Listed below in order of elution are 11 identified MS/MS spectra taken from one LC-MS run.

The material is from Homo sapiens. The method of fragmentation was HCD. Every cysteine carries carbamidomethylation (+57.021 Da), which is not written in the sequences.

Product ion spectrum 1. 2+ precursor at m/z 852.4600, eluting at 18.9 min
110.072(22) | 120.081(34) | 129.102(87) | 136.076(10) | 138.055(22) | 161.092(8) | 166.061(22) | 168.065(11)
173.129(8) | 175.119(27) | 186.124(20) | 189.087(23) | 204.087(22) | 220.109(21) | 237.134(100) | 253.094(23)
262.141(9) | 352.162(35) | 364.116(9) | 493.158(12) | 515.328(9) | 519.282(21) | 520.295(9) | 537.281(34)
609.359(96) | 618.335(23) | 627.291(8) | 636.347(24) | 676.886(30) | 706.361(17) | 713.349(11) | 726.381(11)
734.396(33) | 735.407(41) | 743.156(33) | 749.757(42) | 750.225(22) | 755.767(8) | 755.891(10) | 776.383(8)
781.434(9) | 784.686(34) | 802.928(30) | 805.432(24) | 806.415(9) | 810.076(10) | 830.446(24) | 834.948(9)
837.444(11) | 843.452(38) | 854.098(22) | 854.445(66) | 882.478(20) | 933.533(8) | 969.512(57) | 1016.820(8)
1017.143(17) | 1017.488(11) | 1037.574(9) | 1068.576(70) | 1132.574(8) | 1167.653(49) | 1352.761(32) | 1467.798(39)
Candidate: VHDGKVVSTHEQVLR, very strong
Calculated monoisotopic mass: 1702.9115 Da
Organism: Homo sapiens
Interpreted peaks: 110.072 immonium H | 161.092 internal ST-CO | 175.119 y1 | 186.124 internal GK | 189.087 internal ST | 237.134 b2 | 253.094 internal HD | 352.162 b3 | 515.328 y4 | 537.281 b5 | 618.335 b6-H2O | 636.347 b6 | 676.886 y12²⁺ | 734.396 y13²⁺ | 735.407 b7 | 781.434 y6 | 802.928 y14²⁺ | 805.432 b8-NH3 | 843.452 p-H2O²⁺ | 882.478 y7 | 969.512 y8 | 1068.576 y9 | 1167.653 y10 | 1352.761 y12 | 1467.798 y13

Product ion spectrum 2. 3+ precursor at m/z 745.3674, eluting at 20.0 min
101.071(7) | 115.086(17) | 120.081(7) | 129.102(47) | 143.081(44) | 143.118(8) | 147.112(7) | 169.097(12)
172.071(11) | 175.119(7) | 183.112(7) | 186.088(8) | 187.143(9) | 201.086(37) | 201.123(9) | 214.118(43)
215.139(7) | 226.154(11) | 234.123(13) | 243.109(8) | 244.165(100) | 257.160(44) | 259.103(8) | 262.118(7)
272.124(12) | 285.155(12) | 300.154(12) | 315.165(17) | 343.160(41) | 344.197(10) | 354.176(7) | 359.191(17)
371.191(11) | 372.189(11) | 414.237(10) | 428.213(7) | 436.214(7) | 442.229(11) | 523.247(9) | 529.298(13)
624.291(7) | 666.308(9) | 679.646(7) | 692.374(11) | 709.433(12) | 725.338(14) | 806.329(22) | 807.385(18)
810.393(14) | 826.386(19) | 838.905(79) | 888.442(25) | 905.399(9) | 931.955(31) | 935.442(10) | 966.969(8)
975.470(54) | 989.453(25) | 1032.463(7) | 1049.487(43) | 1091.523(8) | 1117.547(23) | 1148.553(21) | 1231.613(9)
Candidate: GGGLSSVGGGSSTIKYTTTSSSSR, very strong
Calculated monoisotopic mass: 2233.0822 Da
Interpreted peaks: 172.071 b3 | 175.119 y1 | 214.118 internal VGG | 257.160 a4 | 259.103 internal GGGS | 285.155 b4 | 315.165 internal GGLS | 354.176 b5-H2O | 372.189 b5 | 436.214 y4 | 523.247 y5 | 624.291 y6 | 725.338 y7 | 810.393 y16²⁺ | 826.386 y8 | 838.905 y17²⁺ | 888.442 y18²⁺ | 931.955 y19²⁺ | 966.969 y20-NH3²⁺ | 975.470 y20²⁺ | 989.453 y9 | 1117.547 b14

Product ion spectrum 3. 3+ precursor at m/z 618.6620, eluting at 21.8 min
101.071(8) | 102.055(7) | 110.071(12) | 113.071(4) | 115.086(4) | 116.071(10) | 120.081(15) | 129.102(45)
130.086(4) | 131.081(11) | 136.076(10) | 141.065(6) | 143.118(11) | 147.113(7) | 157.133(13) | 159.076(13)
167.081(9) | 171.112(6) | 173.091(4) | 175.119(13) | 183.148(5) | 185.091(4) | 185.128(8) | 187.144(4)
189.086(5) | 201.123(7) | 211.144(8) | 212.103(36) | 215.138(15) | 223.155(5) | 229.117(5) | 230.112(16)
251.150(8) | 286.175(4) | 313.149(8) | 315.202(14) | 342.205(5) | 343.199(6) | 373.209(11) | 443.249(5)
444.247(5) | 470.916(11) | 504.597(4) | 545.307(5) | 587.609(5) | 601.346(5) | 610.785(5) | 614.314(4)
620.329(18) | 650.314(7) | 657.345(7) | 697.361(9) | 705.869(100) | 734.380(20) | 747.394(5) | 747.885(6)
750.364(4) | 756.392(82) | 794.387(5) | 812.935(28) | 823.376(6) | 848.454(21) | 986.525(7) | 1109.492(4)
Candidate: ASAITPSVSRTSFTSVSR, strong
Calculated monoisotopic mass: 1852.9643 Da
Organism: Homo sapiens
Interpreted peaks: 120.081 immonium F | 131.081 a2 | 141.065 b2-H2O | 157.133 internal AI-CO | 159.076 b2 | 167.081 internal PS-H2O | 175.119 y1 | 185.091 internal PS | 185.128 internal AI | 187.144 internal IT-CO | 189.086 internal TS | 212.103 b3-H2O | 215.138 internal IT | 230.112 b3 | 286.175 internal AIT | 315.202 a4 | 343.199 b4 | 373.209 internal SAIT | 444.247 b5 | 657.345 y12²⁺ | 697.361 y13-NH3²⁺ | 705.869 y13²⁺ | 747.885 y14-NH3²⁺ | 756.392 y14²⁺ | 812.935 y15²⁺ | 848.454 y16²⁺

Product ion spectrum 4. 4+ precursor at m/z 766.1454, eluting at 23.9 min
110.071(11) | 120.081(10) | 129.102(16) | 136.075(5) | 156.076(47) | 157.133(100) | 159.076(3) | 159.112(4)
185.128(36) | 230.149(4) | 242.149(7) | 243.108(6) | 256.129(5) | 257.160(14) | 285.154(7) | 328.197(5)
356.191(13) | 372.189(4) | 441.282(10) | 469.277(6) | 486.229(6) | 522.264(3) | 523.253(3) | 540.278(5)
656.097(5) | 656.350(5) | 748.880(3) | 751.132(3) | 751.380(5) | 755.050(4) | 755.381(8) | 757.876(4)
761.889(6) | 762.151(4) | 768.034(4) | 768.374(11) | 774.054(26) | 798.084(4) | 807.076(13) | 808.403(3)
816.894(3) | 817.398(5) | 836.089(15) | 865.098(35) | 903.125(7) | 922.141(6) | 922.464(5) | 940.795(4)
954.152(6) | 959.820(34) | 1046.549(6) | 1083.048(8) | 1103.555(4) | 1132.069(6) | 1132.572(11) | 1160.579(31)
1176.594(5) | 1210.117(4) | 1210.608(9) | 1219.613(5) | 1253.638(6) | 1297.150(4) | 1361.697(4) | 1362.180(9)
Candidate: AIGGGLSSVGGGSSTIKYTTTSSSSRKSYKH, strong
Calculated monoisotopic mass: 3060.5476 Da
Interpreted peaks: 110.071 immonium H | 136.075 immonium Y | 156.076 y1 | 157.133 a2 | 185.128 b2 | 242.149 b3 | 285.154 internal IGGG | 328.197 a5 | 356.191 b5 | 441.282 a6 | 469.277 b6 | 540.278 y9²⁺ | 755.050 y21³⁺ | 755.381 y21³⁺ M+1 | 761.889 p-NH3⁴⁺ | 774.054 y22³⁺ | 807.076 y23³⁺ | 816.894 y14²⁺ | 817.398 y14²⁺ M+1 | 836.089 y24³⁺ | 865.098 y25³⁺ | 959.820 y29³⁺ | 1103.555 y20²⁺ | 1132.069 y21²⁺ | 1132.572 y21²⁺ M+1 | 1160.579 y22²⁺ | 1210.117 y23²⁺ | 1253.638 y24²⁺ | 1297.150 y25²⁺

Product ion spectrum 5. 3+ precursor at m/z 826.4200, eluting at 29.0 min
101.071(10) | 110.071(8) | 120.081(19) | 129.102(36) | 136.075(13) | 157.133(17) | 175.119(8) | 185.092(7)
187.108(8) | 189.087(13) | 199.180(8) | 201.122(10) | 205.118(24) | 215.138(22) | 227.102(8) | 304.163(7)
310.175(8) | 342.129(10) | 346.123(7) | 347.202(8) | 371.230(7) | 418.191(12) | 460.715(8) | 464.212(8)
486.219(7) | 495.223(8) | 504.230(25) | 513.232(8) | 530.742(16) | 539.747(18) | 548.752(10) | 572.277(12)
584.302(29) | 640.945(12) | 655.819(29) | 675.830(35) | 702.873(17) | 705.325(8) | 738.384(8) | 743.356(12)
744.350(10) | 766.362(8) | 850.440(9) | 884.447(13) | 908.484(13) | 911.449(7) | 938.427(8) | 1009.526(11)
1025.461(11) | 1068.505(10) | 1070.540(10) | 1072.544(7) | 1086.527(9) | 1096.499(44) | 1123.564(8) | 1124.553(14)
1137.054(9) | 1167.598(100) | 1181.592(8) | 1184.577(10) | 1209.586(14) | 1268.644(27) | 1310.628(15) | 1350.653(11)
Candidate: SGGSRSFSTASAITPSVSRTSFTSV, strong
Calculated monoisotopic mass: 2476.2194 Da
Organism: Homo sapiens
Interpreted peaks: 120.081 immonium F | 185.092 internal PS | 187.108 y2-H2O | 189.087 internal ST | 205.118 y2 | 215.138 internal IT | 460.715 b10-H2O²⁺ | 504.230 b11-H2O²⁺ | 513.232 b11²⁺ | 539.747 b12-H2O²⁺ | 548.752 b12²⁺ | 584.302 y11²⁺ | 655.819 b14²⁺ | 884.447 y8 | 938.427 b10 | 1025.461 b11 | 1068.505 a12 | 1070.540 y10 | 1086.527 b22²⁺ | 1096.499 b12 | 1137.054 b23²⁺ | 1167.598 y11 | 1181.592 a13 | 1209.586 b13 | 1268.644 y12 | 1310.628 b14

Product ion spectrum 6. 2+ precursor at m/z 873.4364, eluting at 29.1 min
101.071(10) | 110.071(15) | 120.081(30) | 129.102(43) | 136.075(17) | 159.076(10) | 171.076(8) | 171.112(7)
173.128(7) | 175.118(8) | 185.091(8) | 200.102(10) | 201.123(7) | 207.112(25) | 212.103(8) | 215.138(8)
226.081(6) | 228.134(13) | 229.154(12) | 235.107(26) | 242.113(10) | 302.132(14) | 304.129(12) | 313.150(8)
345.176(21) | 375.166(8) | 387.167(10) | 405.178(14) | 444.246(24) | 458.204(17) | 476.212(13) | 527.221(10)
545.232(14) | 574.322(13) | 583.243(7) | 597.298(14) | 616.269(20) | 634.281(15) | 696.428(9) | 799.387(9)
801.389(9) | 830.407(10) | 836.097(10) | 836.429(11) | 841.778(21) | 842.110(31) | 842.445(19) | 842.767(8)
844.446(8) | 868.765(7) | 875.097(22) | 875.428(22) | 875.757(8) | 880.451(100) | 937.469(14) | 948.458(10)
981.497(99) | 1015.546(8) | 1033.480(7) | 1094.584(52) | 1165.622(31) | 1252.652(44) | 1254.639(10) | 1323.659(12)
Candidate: SFSTASAITPSVSRTSF, strong
Calculated monoisotopic mass: 1744.8632 Da
Organism: Homo sapiens
Interpreted peaks: 120.081 immonium F | 159.076 internal AS | 185.091 internal PS | 207.112 a2 | 215.138 internal IT | 235.107 b2 | 304.129 b3-H2O | 405.178 b4-H2O | 476.212 b5-H2O | 597.298 y5 | 634.281 b7-H2O | 880.451 y8 | 981.497 y9 | 1094.584 y10 | 1165.622 y11 | 1252.652 y12

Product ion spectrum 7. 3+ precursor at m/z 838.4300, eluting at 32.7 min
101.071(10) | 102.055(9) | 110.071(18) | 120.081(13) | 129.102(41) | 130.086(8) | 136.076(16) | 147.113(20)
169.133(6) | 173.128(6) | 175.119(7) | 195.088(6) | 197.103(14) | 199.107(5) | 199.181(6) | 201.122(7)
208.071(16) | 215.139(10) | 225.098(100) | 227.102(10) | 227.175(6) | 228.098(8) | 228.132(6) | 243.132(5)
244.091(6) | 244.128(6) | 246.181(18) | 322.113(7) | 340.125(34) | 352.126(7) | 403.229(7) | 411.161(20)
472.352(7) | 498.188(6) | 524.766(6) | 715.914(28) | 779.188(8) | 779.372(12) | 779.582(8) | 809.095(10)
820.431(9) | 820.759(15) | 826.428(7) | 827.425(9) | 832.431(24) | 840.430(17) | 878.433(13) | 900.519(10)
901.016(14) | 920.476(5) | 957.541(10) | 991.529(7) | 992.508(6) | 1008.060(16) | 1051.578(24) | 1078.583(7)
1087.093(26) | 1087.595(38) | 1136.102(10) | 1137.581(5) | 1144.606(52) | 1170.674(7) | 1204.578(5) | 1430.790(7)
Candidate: SHDASTNGLINFIKQQREARVQ selected as M+1, strong
Calculated monoisotopic mass: 2511.2942 Da
Organism: Homo sapiens
Interpreted peaks: 101.071 immonium Q | 102.055 immonium E | 110.071 immonium H | 120.081 immonium F | 197.103 a2 | 199.181 internal LI-CO | 225.098 b2 | 227.175 internal LI | 228.132 y2-H2O | 322.113 b3-H2O | 340.125 b3 | 411.161 b4 | 498.188 b5 | 809.095 y21³⁺ | 832.431 p-NH3³⁺ | 900.519 y15²⁺ | 901.016 y15²⁺ M+1 | 957.541 y16²⁺ | 1008.060 y17²⁺ | 1051.578 y18²⁺ | 1078.583 y19-NH3²⁺ | 1087.093 y19²⁺ | 1087.595 y19²⁺ M+1 | 1136.102 y20-NH3²⁺ | 1144.606 y20²⁺

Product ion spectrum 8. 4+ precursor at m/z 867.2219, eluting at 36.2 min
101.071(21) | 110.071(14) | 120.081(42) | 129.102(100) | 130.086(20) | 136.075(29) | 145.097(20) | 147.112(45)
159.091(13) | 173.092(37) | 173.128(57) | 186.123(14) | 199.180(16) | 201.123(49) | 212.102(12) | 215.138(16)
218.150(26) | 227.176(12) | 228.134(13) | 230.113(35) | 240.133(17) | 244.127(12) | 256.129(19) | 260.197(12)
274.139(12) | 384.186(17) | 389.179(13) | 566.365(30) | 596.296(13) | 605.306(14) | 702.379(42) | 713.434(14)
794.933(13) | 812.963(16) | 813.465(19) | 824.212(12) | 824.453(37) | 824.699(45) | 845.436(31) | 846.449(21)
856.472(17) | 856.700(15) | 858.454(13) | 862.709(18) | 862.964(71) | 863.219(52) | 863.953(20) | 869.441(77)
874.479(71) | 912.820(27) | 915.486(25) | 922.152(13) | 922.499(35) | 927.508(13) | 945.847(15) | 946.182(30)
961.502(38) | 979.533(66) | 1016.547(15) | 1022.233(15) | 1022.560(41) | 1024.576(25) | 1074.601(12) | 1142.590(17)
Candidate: TATQKTVDGPSGKLWRDGRGALQNIIPASTGAAK, strong
Calculated monoisotopic mass: 3464.8488 Da
Organism: Homo sapiens
Interpreted peaks: 101.071 immonium Q | 129.102 y1-H2O | 130.086 y1-NH3 | 145.097 y3²⁺ | 147.112 y1 | 159.091 immonium W | 173.092 b2 | 201.123 y2-NH3 | 212.102 internal TGA-H2O | 218.150 y2 | 230.113 internal TGA | 256.129 b3-H2O | 274.139 b3 | 384.186 b4-H2O | 702.379 y8 | 812.963 y17²⁺ | 813.465 y17²⁺ M+1 | 845.436 b8 | 862.709 p-H2O⁴⁺ | 862.964 p-NH3⁴⁺ | 863.219 p-NH3⁴⁺ M+1 | 874.479 y26³⁺ | 912.820 y27³⁺ | 945.847 y28³⁺ | 946.182 y28³⁺ M+1 | 979.533 y29³⁺ | 1022.233 y30³⁺ | 1022.560 y30³⁺ M+1 | 1024.576 y11-H2O

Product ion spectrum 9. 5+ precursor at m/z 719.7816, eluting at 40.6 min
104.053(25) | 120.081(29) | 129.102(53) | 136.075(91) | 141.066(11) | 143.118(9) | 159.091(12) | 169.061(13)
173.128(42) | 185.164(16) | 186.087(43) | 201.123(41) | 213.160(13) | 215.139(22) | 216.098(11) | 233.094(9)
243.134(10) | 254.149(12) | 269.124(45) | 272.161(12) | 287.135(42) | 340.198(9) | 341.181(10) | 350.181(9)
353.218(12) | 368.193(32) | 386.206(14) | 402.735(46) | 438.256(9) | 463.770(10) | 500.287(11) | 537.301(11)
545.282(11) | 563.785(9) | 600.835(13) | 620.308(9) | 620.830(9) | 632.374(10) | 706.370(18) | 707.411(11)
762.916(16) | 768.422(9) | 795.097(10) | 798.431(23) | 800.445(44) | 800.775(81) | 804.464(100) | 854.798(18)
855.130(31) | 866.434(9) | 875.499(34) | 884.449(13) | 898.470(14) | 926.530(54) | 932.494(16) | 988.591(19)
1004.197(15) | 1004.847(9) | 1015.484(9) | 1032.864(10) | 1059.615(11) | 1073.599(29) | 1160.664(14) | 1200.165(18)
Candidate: ANTVLSGGTTMYPGIADRMQKEITALAPSTMKIK, strong
Calculated monoisotopic mass: 3593.8619 Da
Interpreted peaks: 104.053 immonium M | 129.102 y1-H2O | 136.075 immonium Y | 169.061 b2-NH3 | 173.128 internal TV-CO | 185.164 internal VL-CO | 186.087 b2 | 201.123 internal TV | 213.160 internal VL | 215.139 internal IT | 216.098 internal NT | 233.094 internal TM | 243.134 internal EI | 269.124 b3-H2O | 287.135 b3 | 353.218 internal ALAP | 368.193 b4-H2O | 386.206 b4 | 402.735 y7²⁺ | 438.256 y8²⁺ | 707.411 y6 | 800.445 y22³⁺ | 800.775 y22³⁺ M+1 | 804.464 y7 | 854.798 y23³⁺ | 855.130 y23³⁺ M+1 | 875.499 y8 | 884.449 b10-H2O | 898.470 y24³⁺ | 988.591 y9 | 1015.484 b11-H2O | 1032.864 y29³⁺ | 1059.615 y10 | 1160.664 y11 | 1200.165 y22²⁺

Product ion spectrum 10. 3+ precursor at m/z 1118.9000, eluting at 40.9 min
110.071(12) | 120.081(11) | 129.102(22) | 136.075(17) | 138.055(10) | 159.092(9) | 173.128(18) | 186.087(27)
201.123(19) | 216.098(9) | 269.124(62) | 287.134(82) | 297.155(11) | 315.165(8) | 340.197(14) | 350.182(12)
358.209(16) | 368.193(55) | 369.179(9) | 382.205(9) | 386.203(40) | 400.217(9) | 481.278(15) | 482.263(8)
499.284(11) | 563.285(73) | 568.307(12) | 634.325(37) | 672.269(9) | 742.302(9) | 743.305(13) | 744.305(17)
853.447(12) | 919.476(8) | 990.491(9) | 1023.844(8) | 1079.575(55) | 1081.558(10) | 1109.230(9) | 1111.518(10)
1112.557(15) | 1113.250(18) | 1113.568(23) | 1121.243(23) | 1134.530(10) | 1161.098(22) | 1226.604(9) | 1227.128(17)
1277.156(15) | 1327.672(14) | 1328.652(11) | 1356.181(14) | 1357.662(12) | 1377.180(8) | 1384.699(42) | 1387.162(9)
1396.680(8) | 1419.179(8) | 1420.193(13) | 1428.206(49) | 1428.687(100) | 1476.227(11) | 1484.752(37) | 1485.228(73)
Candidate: ANTVLSGGTTMYPGIADRMQKEITALAPSTMK selected as M+1, strong
Calculated monoisotopic mass: 3352.6829 Da
Interpreted peaks: 129.102 y1-H2O | 136.075 immonium Y | 173.128 internal TV-CO | 186.087 b2 | 201.123 internal TV | 216.098 internal NT | 269.124 b3-H2O | 287.134 b3 | 297.155 internal NTV-H2O | 315.165 internal NTV | 358.209 a4 | 368.193 b4-H2O | 369.179 b4-NH3 | 386.203 b4 | 481.278 b5-H2O | 482.263 b5-NH3 | 499.284 b5 | 563.285 y5 | 568.307 b6-H2O | 634.325 y6 | 919.476 y9 | 1079.575 y20²⁺ | 1112.557 p-H2O³⁺ | 1161.098 y21²⁺ | 1226.604 y22²⁺ | 1277.156 y23²⁺ | 1327.672 y24²⁺ | 1356.181 y25²⁺ | 1384.699 y26²⁺ | 1419.179 y27-H2O²⁺ | 1428.206 y27²⁺ | 1476.227 y28-NH3²⁺ | 1484.752 y28²⁺

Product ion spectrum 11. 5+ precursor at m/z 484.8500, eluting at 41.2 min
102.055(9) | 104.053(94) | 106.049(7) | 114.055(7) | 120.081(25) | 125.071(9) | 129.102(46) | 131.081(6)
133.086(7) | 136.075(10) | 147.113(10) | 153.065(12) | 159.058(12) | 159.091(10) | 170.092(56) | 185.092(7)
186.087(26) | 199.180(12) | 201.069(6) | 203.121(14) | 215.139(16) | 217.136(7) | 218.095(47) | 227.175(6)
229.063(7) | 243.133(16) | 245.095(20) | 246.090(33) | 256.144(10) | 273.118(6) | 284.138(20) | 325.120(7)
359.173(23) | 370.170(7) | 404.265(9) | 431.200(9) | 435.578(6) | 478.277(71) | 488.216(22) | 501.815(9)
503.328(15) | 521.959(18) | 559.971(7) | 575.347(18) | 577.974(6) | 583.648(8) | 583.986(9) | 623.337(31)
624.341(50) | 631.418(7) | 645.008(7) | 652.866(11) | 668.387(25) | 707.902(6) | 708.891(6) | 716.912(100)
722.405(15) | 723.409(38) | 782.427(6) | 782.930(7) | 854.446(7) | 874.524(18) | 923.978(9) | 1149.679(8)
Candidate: NMLEPSANMPWFKGWKVTRK, strong
Calculated monoisotopic mass: 2419.2293 Da
Interpreted peaks: 102.055 immonium E | 104.053 immonium M | 120.081 immonium F | 129.102 y1-H2O | 147.113 y1 | 159.091 immonium W | 185.092 internal PS | 186.087 internal AN | 215.139 internal LE-CO | 218.095 a2 | 229.063 b2-NH3 | 243.133 internal LE | 246.090 b2 | 256.144 internal PW-CO | 273.118 internal SAN | 284.138 internal PW | 359.173 b3 | 370.170 internal PSAN | 404.265 y3 | 478.277 y11³⁺ | 488.216 b4 | 501.815 y8²⁺ | 503.328 y4 | 521.959 y12³⁺ | 559.971 y13³⁺ | 575.347 y9²⁺ | 583.648 y14³⁺ | 583.986 y14³⁺ M+1 | 631.418 y5 | 645.008 y16³⁺ | 668.387 y10²⁺ | 707.902 y11-H2O²⁺ | 716.912 y11²⁺ | 782.427 y12²⁺ | 782.930 y12²⁺ M+1 | 874.524 y7 | 1149.679 y9